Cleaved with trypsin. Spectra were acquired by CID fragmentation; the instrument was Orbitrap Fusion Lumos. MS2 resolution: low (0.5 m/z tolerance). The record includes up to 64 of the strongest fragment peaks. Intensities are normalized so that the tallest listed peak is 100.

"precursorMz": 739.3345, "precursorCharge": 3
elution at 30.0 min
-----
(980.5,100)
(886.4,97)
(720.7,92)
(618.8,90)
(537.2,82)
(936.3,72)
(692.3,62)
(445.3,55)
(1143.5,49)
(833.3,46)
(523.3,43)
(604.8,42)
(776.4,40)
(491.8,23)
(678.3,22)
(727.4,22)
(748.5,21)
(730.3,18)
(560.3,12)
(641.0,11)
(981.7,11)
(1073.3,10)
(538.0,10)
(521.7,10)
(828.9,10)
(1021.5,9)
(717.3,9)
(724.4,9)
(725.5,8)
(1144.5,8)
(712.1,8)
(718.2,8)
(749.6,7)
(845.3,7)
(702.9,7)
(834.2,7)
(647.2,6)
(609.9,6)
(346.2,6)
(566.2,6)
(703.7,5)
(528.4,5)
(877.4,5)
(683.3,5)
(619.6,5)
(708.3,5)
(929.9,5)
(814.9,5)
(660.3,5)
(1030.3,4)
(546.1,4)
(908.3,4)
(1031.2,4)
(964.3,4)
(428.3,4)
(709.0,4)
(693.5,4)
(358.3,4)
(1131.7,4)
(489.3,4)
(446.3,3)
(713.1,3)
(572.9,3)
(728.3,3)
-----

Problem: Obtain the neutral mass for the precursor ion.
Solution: 2214.982 Da, obtained as 3 × (m/z − 1.00728).

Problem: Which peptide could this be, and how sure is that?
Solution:
* [TMT6plex]-QMGTEC[Carbamidomethyl]HYFIC[Carbamidomethyl]DVGNR	almost certain

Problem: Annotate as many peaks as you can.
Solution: y3 at 346.2, b1 at 358.3, y4-17 at 428.3, y4 at 445.3, y4 13C at 446.3, b2 at 489.3, b7^2 at 537.2, y5 at 560.3, b8^2 at 618.8, y10^2 at 641.0, b4 at 647.2, b9^2 at 692.3, y11^2 or y6 at 720.7, b5 at 776.4, b11^2 at 828.9, y7 at 833.3, y7 13C at 834.2, b12^2 at 886.4, y15^2 at 929.9, b6 or b13^2 at 936.3, b14^2 at 964.3, y8 at 980.5, b15^2 at 1021.5, b7 at 1073.3, y9 at 1143.5, y9 13C at 1144.5

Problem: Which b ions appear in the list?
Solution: b1, b2, b4, b5, b7, b8, b9, b11, b12, b14 and b15.

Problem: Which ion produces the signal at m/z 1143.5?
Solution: m/z 1143.5 is y9: the last 9 residues (YFICDVGNR), charge 1+.

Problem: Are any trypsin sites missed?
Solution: Count: 0.

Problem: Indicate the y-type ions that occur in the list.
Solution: y3, y4, y5, y7, y8, y9, y10 and y15.